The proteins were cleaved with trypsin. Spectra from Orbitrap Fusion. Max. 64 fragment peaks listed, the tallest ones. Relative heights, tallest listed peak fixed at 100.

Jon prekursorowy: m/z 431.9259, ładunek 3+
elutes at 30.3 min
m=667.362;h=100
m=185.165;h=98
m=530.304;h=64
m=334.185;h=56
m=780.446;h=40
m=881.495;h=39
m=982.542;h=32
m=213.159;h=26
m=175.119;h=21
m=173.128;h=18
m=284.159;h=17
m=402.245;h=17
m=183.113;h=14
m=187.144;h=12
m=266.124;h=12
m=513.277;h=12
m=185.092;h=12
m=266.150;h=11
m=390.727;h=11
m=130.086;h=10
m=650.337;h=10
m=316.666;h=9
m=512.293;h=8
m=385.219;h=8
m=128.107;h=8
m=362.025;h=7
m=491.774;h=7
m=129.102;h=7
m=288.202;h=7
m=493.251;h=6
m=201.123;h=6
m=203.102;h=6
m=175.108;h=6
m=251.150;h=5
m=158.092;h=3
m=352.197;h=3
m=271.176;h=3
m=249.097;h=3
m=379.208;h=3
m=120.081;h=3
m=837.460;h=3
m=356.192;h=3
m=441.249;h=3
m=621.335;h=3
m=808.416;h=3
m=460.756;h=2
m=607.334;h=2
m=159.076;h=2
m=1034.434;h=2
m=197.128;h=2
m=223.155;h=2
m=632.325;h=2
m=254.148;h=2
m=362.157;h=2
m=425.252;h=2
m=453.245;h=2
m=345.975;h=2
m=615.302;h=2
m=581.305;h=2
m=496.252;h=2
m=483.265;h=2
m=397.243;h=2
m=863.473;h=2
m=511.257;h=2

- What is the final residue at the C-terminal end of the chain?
  R, that is, arginine.

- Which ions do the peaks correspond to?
  - y1+ +R, 175.119
- y2+ +L, 288.202
- y3+ +N, 402.245
- y4+ +Q, 530.304
- y5+ +H, 667.362
- y5++, 334.185
- y6+ +L, 780.446
- y6++, 390.727
- y7+ +T, 881.495
- y7++, 441.249
- y8+ +T, 982.542
- y8++, 491.774
- b2+ +VL, 213.159
- y1-NH3+, 158.092
- y2-NH3+, 271.176
- y3-NH3+, 385.219
- y4-H2O+, 512.293
- y4-NH3+, 513.277
- y5-NH3+, 650.337
- y8-NH3++, 483.265
- a2+, 185.165
- int. VT-CO, 173.128
- int. TT-CO, 175.108
- int. VT-H2O, 183.113
- int. TT-H2O, 185.092
- int. VT, 201.123
- int. TT, 203.102
- int. LH-CO, 223.155
- int. LH, 251.150
- int. HQ, 266.124
- int. TLH, 352.197
- int. QNL, 356.192
- int. LHQ, 379.208
- int. TTLH, 453.245
- int. LHQN, 493.251

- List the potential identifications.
  VLVTTLHQNLR [99%]

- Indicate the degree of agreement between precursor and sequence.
  m/z (calc) = 431.9261; error = -0.5 ppm.

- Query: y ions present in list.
  y1, y2, y3, y4, y5, y6, y7 and y8.

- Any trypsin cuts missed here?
  Count: 0.